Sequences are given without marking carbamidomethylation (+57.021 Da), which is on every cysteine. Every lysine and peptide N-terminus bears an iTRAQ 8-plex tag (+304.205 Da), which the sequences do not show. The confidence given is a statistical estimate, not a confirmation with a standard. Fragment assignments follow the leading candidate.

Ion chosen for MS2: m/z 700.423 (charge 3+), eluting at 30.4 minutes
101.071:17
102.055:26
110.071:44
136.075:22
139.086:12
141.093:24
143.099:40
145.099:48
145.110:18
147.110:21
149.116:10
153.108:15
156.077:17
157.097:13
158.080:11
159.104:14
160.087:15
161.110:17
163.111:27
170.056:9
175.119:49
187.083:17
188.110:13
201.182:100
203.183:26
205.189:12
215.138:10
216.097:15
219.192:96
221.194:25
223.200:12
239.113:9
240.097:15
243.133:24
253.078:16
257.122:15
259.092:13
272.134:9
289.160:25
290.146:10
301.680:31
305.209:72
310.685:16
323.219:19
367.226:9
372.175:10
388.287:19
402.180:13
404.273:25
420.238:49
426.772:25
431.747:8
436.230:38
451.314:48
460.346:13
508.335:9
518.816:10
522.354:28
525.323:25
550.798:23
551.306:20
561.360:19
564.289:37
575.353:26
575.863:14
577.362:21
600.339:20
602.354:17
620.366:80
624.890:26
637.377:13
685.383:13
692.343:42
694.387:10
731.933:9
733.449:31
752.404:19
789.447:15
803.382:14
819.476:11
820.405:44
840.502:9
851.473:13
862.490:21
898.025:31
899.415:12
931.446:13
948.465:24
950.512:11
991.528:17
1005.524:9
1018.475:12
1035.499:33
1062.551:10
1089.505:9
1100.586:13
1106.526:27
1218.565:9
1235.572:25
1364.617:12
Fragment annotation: 451.314 is y1 +K, 522.354 is y2 +A, 637.377 is y3 +N[+0.9840], 752.404 is y4 +D, 851.473 is y5 +V, 840.502 is y10++, 420.238 is b1 +D, 426.772 is b2++ +K, 518.816 is b4++ +PS, 575.353 is b5++ +L, 624.890 is b6++ +V, 731.933 is b8++ +VD, 789.447 is b9++ +N[+0.9840], 310.685 is y3-NH3++, 305.209 is cleaved tag
First choice: DKPSLVVDN[+0.9840]AK 99%
Mods: deamidation on N9
Formula: C72[13C]21H159N22[15N]3O28
Bond coverage: 9 of 10
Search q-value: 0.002
Source protein: Adenylyl cyclase-associated protein (C7M84_004819, A0A3R7PMB6)
Protein positions: 402-412
Measured neutral mass: 2098.247 Da

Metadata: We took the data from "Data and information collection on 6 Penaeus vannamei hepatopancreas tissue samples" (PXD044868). Organism(s): Penaeus vannamei. Conditions of this sample: material: hepatopancreas; treatment: white spot syndrome virus infection; time: 12 h post infection. The digesting enzyme was trypsin. Instrument of acquisition: Q Exactive HF.